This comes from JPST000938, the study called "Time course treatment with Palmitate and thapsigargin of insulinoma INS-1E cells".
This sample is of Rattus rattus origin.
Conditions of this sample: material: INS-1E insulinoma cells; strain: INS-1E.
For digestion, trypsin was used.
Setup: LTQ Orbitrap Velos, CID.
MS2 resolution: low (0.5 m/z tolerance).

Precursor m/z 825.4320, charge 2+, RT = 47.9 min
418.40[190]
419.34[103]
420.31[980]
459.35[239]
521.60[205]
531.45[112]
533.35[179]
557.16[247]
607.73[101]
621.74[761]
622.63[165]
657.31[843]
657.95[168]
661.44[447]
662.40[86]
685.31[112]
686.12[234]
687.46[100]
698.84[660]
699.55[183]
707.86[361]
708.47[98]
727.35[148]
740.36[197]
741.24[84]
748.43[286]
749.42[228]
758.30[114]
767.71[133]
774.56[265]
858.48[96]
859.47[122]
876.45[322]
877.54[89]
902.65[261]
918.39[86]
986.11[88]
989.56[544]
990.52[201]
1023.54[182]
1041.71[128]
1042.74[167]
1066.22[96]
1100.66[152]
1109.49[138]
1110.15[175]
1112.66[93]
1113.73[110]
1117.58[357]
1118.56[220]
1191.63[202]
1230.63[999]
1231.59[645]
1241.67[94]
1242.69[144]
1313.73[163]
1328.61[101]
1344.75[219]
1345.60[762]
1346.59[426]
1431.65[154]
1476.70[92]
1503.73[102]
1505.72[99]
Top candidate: (itraq8)-DLQLQC(cam)EANVR - very high
Modifications: an iTRAQ 8-plex tag on the N-terminus and carbamidomethylation on C6
Molecular formula: C61[13C]7H116N21[15N]O23S
Theoretical neutral mass: 1648.8510 Da
Share of listed intensity explained: 41%
Cleavages seen: 6 of 10
Measured neutral mass: 1648.849 Da
Order taken from the database: C6-E7, A8-R11
Ion assignments: y10 1230.63, b1 420.31, y10 isotope 1231.59, y8 989.56, b3 661.44, y9 1117.58, y7 876.45, y6 748.43, b4 774.56, b5 902.65, y4 459.35, y9 isotope 1118.56, b7 1191.63, y8 isotope 990.52, b2 533.35, y7-NH3 859.47, y7-H2O 858.48, y7 isotope 877.54, b3 isotope 662.40